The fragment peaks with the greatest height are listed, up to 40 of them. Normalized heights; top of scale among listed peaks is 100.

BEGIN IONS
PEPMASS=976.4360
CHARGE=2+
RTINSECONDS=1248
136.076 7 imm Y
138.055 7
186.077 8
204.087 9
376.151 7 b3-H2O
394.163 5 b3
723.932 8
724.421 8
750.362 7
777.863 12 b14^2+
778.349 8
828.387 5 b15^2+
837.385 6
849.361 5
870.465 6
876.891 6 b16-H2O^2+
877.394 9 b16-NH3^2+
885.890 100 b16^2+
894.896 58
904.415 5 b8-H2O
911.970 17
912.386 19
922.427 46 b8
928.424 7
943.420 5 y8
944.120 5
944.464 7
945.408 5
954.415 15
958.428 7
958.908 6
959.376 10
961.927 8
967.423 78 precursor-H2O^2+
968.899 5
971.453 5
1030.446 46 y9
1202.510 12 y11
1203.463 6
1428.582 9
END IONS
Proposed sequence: ETYLSRGDSSSSQRTDY
Reliability: 0.90
Formula: C79H122N24O34; Error: +1.0 ppm; Explained intensity: 57%; Cleavages seen: 7 of 16; From protein: Multimerin-1 (MMRN1, Q13201); Species: Homo sapiens; Neutral mass: 1950.857 Da

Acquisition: Sample source (organism): Homo sapiens. Conditions of this sample: material: blood serum; clinical group: healthy; extract: endogenous peptides (below 10 kDa ultrafiltrate, C18 desalted). The peptides under study were measured in the absence of a protease digestion step. Instrument for these spectra: Q Exactive HF.